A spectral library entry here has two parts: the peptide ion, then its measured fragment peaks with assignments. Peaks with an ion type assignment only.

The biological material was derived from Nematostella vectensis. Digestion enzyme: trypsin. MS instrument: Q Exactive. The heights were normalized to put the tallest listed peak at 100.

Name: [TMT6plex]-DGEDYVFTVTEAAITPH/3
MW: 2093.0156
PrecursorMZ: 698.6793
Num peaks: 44
102.055 2 E immonium
110.071 28 H immonium
120.081 96 F immonium
136.075 38 Y immonium
156.076 86 y1
173.128 14 TV-CO internal
183.112 5 TV-H2O internal
199.108 2 TP internal
201.123 10 TV internal
203.102 6 TE-CO internal
213.086 3 TE-H2O internal
215.138 3 IT internal
221.128 5 FT-CO internal
230.169 7 whole tag
231.097 10 TE internal
231.112 22 FT-H2O internal
235.118 46 y2-H2O
249.122 8 FT internal
253.129 100 y2
256.165 2 AAI internal
272.123 5 EAA internal
284.159 8 TVT-H2O internal
302.133 10 TEA internal
302.170 3 TVT internal
336.166 5 y3-H2O
345.196 4 b1
354.176 19 y3
357.212 3 AAIT internal
373.171 5 TEAA internal
467.258 5 y4
531.260 5 b3
538.297 6 y5
609.333 7 y6
646.286 71 b4
738.374 2 y7
781.352 6 a5
809.349 81 b5
839.422 7 y8
880.422 11 a6
908.417 77 b6
1055.485 21 b7
1138.522 24 b8-H2O
1156.530 10 b8
1237.587 5 b9-H2O
Probability: 99%

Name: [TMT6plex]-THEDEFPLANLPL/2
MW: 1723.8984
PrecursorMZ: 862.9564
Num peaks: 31
102.055 2 E immonium
110.071 21 H immonium
120.080 7 F immonium
186.086 4 AN internal
200.138 2 NL-CO internal
211.143 16 y2-H2O
228.134 3 NL internal
229.154 79 y2
267.108 2 HE internal
282.180 9 PLA internal
299.170 3 LAN internal
331.216 3 b1
342.236 2 y3
396.223 14 PLAN internal
468.275 5 b2
509.306 5 PLANL internal
597.317 5 b3
599.799 13 b8++
635.319 3 b9++
712.343 19 b4
748.877 3 b11++
813.387 4 a5
841.385 57 b5
960.459 18 a6
970.442 20 b6-H2O
988.453 100 b6
1085.505 39 b7
1198.589 7 b8
1269.626 6 b9
1383.665 10 b10
1496.747 2 b11
Probability: 99%